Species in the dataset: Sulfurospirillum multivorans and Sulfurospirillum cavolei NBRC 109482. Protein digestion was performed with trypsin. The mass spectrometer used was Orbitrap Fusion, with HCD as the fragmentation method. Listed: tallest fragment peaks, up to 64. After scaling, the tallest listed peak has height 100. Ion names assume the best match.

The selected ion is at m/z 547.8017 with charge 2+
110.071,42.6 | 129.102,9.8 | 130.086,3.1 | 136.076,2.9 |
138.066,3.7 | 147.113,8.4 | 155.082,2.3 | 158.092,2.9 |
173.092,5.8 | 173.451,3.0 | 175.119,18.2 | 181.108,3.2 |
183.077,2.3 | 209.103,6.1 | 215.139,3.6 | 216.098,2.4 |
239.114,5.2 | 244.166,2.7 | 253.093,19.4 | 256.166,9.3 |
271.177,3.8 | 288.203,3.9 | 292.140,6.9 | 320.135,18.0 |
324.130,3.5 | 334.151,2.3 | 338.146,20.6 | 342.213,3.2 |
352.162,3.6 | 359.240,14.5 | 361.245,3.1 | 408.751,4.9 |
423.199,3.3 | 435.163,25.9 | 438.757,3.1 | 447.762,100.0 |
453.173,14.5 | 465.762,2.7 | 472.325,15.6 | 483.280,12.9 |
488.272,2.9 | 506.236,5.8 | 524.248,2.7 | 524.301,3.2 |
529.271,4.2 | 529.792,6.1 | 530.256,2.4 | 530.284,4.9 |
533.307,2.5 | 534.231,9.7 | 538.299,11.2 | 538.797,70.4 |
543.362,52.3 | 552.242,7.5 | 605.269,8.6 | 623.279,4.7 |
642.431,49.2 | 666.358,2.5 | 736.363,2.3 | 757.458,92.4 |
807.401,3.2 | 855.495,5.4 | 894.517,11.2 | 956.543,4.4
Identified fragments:
  175.12 y1
  288.20 y2
  359.24 y3
  472.33 y4
  543.36 y5
  642.43 y6
  757.46 y7
  894.52 y8
  447.76 y8²⁺
  483.28 y9²⁺
  338.15 b3
  453.17 b4
  552.24 b5
  623.28 b6
  736.36 b7
  807.40 b8
  158.09 y1-NH3
  271.18 y2-NH3
  342.21 y3-NH3
  438.76 y8-H2O²⁺
  183.08 b2-H2O
  320.14 b3-H2O
  435.16 b4-H2O
  534.23 b5-H2O
  605.27 b6-H2O
  173.09 a2
  524.25 a5
  538.80 p-H2O²⁺
  181.11 internal-AH-CO
  209.10 internal-AH
  253.09 internal-HD
  256.17 internal-AIA
  324.13 internal-AHD
  352.16 internal-HDV
  423.20 internal-AHDV
  110.07 imm. H
Suggested sequence: EAHDVAIALR (0.99)
Chemical formula: C47H79N15O15; Precursor mass error: +0.8 ppm; Explained intensity: 85%; Bonds covered: 9 of 9; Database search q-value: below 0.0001; Precursor neutral mass: 1093.589 Da; Residues the ladder does not order: none